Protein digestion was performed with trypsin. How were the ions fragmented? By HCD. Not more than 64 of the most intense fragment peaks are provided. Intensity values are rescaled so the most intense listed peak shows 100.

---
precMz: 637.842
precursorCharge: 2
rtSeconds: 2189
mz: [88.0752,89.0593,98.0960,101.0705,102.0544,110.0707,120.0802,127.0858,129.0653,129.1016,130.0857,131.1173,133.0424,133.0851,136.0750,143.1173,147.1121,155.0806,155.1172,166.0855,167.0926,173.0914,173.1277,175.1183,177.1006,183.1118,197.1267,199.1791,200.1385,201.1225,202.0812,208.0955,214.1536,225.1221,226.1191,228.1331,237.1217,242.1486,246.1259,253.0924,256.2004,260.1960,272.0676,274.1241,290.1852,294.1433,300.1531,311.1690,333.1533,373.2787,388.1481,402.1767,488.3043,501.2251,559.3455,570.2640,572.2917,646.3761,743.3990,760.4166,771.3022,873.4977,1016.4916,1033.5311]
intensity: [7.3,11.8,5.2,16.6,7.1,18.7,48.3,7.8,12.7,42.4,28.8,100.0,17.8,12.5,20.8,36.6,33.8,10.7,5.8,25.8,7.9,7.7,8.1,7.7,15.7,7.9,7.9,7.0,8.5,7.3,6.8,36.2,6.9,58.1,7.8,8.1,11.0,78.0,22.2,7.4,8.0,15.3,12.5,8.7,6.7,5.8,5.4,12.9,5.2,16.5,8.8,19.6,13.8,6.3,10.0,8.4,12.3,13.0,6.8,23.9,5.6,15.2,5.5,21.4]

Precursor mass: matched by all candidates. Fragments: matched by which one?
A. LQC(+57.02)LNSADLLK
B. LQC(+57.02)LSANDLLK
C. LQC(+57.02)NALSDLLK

A - LQC(+57.02)LNSADLLK. Looking at matched b and y ions, we get 11 for A, 9 for B and 8 for C.

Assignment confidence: 99%
What each peak is: 147.1121 (y1 +K); 260.1960 (y2 +L); 373.2787 (y3 +L); 488.3043 (y4 +D); 559.3455 (y5 +A); 646.3761 (y6 +S); 760.4166 (y7 +N); 873.4977 (y8 +L); 1033.5311 (y9 +C(+57.02)); 242.1486 (b2 +LQ); 402.1767 (b3 +C(+57.02)); 129.1016 (y1-H2O); 130.0857 (y1-NH3); 572.2917 (y10-H2O^2); 225.1221 (b2-NH3); 214.1536 (a2); 300.1531 (int(ADL)); 101.0705 (immonium Q); 133.0424 (immonium C(cam))